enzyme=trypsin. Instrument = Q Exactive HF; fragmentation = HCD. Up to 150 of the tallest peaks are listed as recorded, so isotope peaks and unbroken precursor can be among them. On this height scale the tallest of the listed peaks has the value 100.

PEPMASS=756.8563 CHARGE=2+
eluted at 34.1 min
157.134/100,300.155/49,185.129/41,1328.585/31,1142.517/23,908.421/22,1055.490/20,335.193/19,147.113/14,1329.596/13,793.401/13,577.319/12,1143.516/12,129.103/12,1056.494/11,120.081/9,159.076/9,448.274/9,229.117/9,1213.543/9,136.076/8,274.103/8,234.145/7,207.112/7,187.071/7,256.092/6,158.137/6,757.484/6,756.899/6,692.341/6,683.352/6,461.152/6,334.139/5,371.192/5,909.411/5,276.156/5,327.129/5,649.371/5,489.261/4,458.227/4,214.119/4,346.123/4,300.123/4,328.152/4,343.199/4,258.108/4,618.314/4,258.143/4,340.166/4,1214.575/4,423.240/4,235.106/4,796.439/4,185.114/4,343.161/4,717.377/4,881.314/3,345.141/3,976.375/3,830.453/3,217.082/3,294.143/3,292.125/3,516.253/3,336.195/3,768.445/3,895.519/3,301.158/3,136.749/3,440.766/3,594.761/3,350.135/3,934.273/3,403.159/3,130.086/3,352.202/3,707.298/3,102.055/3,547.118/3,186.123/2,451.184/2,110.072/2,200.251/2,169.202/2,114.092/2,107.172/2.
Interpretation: AIDASFDTDEITSK, firm, 99%
PTMs: none
Formula: C64H101N15O27
Monoisotopic mass: 1511.6991 Da
Mass error: -0.7 ppm
Share of listed intensity explained: 75%
Observed mass: 1511.698 Da
Termini: one end was not made by the enzyme
Annotation:
mz,ion
102.06,immonium E
120.08,immonium F
129.10,y1-H2O
130.09,y1-NH3
147.11,y1
157.13,a2
158.14,a2 M+1
159.08,internal AS
185.13,b2
187.07,internal DA
207.11,internal SF-CO
217.08,internal DT
229.12,internal ID
234.15,y2
235.11,internal SF
256.09,internal DAS-H2O
274.10,internal DAS
300.16,b3
301.16,b3 M+1
335.19,y3
336.20,y3 M+1
343.20,a4
346.12,internal TDE
350.14,internal SFD
371.19,b4
448.27,y4
451.18,internal SFDT
458.23,b5
461.15,internal DTDE
577.32,y5
692.34,y6
793.40,y7
908.42,y8
1055.49,y9
1056.49,y9 M+1
1142.52,y10
1143.52,y10 M+1
1328.59,y12
1329.60,y12 M+1